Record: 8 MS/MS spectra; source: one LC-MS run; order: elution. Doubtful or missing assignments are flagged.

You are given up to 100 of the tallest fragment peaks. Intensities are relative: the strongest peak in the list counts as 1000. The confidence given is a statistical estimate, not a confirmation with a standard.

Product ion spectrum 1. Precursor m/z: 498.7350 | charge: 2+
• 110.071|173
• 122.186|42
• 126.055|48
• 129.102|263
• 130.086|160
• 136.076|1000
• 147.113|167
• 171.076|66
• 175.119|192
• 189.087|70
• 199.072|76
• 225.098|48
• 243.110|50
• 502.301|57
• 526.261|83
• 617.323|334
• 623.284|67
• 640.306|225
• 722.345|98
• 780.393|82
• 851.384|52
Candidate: ESYDNQLK (high, 95%)
Annotated peaks: 136.076 Imm-Y | 617.323 y5 | 129.102 y1-H2O | 147.113 y1 | 130.086 y1-NH3 | 780.393 y6 | 199.072 b2-H2O | 189.087 a2 | 502.301 y4 | 243.110 internal NQ

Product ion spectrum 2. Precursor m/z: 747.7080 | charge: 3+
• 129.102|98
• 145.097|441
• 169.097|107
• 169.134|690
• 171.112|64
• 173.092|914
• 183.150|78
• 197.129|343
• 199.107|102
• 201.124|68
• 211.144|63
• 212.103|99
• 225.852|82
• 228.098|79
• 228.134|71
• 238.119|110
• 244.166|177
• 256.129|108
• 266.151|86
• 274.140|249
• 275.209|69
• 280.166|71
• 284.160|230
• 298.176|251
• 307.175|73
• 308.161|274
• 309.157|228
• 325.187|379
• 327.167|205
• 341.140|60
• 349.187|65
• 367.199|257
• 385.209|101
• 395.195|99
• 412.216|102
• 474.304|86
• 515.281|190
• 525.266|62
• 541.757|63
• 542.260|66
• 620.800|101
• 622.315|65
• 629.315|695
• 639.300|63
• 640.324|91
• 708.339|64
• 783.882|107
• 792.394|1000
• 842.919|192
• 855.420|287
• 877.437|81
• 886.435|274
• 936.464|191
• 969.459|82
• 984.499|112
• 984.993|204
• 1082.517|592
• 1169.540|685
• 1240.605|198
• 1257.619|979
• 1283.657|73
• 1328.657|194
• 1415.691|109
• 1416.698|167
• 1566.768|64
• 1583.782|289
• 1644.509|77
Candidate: unassigned

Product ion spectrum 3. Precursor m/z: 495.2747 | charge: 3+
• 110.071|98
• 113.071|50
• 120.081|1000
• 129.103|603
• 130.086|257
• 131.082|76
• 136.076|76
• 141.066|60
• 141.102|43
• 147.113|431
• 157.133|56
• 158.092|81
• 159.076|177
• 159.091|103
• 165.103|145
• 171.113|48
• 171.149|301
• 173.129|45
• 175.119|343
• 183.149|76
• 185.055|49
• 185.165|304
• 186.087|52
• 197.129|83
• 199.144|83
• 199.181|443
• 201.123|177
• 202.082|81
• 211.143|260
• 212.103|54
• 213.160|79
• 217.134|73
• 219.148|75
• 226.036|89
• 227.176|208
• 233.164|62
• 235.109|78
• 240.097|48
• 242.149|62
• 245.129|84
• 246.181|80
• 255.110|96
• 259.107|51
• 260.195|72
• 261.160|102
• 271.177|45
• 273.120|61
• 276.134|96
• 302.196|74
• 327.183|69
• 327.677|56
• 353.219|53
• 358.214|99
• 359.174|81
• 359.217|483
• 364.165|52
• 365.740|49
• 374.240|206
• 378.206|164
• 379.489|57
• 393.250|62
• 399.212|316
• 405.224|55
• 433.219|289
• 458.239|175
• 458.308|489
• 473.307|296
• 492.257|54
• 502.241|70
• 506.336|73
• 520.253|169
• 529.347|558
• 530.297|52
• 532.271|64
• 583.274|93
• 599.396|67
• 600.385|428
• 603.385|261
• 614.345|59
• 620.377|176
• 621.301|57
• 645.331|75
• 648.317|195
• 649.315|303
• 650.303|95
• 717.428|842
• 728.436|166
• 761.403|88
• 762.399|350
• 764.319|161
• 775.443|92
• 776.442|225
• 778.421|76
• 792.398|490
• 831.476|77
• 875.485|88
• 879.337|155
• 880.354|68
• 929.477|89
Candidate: unknown

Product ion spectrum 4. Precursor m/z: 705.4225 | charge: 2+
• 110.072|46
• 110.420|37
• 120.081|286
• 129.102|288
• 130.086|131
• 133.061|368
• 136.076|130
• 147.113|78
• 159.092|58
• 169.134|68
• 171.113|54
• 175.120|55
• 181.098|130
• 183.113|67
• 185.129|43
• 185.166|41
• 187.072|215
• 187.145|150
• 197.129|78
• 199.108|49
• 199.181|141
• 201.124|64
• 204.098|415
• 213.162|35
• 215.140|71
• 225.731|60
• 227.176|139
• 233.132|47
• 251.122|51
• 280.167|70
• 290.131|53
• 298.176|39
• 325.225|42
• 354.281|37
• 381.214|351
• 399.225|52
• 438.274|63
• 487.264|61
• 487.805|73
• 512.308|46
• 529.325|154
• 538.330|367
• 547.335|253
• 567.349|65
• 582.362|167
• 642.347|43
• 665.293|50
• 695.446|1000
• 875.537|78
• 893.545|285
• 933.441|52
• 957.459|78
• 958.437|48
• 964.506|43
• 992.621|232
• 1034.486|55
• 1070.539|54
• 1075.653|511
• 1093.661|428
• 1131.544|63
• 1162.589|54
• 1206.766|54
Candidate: no confident match

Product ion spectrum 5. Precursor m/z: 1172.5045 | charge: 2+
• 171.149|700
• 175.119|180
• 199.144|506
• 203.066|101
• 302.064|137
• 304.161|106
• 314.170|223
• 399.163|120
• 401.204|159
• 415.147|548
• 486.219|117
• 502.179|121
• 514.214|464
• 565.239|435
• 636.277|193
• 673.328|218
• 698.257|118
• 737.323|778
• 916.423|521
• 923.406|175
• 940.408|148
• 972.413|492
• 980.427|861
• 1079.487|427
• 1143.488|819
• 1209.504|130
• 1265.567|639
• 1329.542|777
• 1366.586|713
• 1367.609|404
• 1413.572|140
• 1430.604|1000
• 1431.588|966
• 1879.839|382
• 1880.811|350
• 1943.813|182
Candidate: unknown

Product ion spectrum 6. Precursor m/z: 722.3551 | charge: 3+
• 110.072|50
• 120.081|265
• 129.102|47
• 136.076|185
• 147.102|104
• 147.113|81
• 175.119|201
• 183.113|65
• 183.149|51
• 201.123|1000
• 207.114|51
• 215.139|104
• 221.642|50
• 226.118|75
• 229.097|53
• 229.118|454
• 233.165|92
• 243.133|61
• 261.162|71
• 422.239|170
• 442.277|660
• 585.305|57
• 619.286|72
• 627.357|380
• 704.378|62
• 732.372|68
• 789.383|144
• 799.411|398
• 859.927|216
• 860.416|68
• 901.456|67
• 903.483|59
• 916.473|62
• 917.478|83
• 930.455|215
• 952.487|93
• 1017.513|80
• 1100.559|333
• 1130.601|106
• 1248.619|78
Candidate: not identified

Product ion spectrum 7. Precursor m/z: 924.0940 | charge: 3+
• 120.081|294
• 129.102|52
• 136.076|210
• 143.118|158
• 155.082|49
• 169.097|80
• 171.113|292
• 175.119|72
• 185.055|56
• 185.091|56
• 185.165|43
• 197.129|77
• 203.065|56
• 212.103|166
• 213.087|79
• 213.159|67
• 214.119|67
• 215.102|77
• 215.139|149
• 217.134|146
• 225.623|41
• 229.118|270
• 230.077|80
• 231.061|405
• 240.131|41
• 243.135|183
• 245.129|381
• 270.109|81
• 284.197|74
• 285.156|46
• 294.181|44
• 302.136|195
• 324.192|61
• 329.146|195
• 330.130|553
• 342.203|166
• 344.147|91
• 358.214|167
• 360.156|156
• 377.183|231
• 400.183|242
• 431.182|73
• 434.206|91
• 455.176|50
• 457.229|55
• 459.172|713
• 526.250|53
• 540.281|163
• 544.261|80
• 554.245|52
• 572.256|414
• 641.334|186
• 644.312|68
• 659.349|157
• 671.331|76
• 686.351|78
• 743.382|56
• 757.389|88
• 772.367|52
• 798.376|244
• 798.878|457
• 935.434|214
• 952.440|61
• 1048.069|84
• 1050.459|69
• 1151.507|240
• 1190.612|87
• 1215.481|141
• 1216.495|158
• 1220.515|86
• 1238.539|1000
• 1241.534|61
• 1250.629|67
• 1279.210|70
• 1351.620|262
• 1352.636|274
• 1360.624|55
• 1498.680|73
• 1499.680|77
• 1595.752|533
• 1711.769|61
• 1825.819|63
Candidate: not identified

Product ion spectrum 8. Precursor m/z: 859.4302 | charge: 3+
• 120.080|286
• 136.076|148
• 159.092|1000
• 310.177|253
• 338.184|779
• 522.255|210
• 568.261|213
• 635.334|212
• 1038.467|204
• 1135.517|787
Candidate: WAELLNTFC[Carbamidomethyl]TTGKLELELM[Oxidation]YK (low, 50%); ILSVLGNLSEEVWPGC[Carbamidomethyl]ADLPDYK picked at isotope +1 (very low, 15%)
More than one sequence is compatible with the scan.
Annotated peaks (top candidate): 159.092 Imm-W | 1135.517 b9 | 120.080 Imm-F | 310.177 y2 | 136.076 Imm-Y

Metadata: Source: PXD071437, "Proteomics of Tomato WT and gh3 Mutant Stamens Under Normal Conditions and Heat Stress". Source species: Solanum lycopersicum. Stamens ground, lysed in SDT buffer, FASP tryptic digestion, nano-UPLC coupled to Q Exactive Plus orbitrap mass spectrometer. Enzyme: trypsin.